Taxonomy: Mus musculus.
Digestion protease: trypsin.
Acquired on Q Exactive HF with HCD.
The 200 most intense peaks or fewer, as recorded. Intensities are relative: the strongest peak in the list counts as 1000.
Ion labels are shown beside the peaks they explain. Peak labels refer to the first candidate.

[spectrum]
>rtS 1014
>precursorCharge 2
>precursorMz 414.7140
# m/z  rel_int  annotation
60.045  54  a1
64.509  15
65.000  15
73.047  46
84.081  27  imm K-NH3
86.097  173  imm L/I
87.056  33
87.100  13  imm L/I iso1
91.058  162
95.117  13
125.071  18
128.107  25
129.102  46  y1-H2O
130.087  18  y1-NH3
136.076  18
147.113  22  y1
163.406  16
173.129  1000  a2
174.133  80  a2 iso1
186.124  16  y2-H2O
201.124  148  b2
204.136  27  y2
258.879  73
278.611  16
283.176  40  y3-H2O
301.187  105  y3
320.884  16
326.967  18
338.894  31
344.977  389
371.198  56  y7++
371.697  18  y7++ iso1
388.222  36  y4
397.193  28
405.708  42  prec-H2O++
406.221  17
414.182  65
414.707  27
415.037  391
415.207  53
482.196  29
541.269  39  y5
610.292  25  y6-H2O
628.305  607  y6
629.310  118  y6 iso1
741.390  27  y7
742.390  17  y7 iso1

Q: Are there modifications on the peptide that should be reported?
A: Yes, this peptide carries oxidation on H4.

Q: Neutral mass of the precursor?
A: The neutral mass is 827.413 Da, from (m/z − 1.00728) × 2.

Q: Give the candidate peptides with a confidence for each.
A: SLSH[Oxidation]SPGK (0.90)

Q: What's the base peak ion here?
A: m/z 173.129 = a2; the first 2 residues (SL), charge 1+, minus CO.

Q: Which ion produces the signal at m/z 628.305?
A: The peak at m/z 628.305 is assigned to y6, which represents the last 6 residues (SHSPGK), charge 1+.